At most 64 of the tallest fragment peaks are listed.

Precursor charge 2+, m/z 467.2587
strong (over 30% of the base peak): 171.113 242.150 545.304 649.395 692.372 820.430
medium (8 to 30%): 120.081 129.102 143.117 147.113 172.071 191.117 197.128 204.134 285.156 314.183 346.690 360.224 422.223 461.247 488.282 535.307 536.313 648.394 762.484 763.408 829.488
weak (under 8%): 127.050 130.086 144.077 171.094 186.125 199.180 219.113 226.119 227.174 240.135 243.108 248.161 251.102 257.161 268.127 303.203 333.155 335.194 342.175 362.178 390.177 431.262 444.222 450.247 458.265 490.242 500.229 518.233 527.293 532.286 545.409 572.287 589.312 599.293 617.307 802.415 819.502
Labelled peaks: 120.081 is immonium F | 129.102 is y1-H2O | 130.086 is y1-NH3 | 143.117 is a2 | 147.113 is y1 | 171.113 is b2 | 186.125 is y2-H2O | 191.117 is AF-CO internal | 204.134 is y2 | 219.113 is AF internal | 242.150 is b3 | 243.108 is GGAG internal | 303.203 is y3 | 333.155 is GAFG internal | 346.690 is y8++ | 360.224 is y4 | 431.262 is y5 | 488.282 is y6 | 545.304 is y7 | 692.372 is y8 | 763.408 is y9 | 820.430 is y10
ID: IGAFGGAGVGK - very likely
Formula: C42H68N12O12
Error: -5.5 ppm
Bond coverage: 10 of 10
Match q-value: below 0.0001
Taxon: Akkermansia muciniphila
Order taken from the database: none
Further peaks fit a co-eluting peptide: NGLLISSTK, charge 2, m/z 466.77; its peaks: 172.071 is b2 | 248.161 is y2 | 285.156 is b3 | 335.194 is y3 | 422.223 is y4 | 535.307 is y5 | 648.394 is y6

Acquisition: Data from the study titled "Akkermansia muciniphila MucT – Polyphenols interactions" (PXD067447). The origin of the sample is Akkermansia muciniphila ATCC BAA-835. Recorded for this sample: strain: MucT (ATCC BAA-835); material: cells; medium: basal medium; treatment: vehicle control; time: 21 h. Cleaved with trypsin. Instrument: Orbitrap Exploris 480 (fragmentation by HCD).